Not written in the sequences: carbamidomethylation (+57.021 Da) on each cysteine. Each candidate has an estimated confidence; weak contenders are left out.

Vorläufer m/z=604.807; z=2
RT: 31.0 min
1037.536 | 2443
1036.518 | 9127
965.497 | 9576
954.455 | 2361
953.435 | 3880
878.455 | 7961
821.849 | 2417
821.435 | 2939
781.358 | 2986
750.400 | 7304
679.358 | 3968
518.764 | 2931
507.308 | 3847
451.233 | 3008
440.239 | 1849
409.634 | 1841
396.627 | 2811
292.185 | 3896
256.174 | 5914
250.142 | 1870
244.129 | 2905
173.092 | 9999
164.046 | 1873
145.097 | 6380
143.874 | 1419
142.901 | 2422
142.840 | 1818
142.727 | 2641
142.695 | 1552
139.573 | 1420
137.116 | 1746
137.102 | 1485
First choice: TAASGAAGDK[Label:13C(6)15N(2)]DTK[Label:13C(6)15N(2)] 0.99
Modified residues: a heavy SILAC label on K10 and a heavy SILAC label on K13
Chemical formula: C35[13C]12H81N11[15N]4O21
Monoisotopic mass: 1207.6015 Da
Intensity explained: 66%
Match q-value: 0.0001
Protein match: Cytoskeleton-associated protein 5 (CKAP5, Q14008)
Protein's organism: Homo sapiens
Assignments: 256.17: y2 | 507.31: y4 | 679.36: y6 | 750.40: y7 | 821.44: y8 | 878.46: y9 | 965.50: y10 | 1036.52: y11 | 518.76: y11 2+ | 173.09: b2 | 244.13: b3 | 953.44: b11 | 137.12: y1-H2O | 145.10: a2

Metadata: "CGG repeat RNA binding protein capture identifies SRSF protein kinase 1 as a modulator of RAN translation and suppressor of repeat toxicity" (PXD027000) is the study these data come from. Material from Homo sapiens was analysed. Recorded for this sample: strain: HEK293T; material: cells; extract: FLAG pull-down of PP7-tagged RNA. Proteolytic enzyme: trypsin. The mass spectrometer used was Orbitrap Fusion, with HCD as the fragmentation method.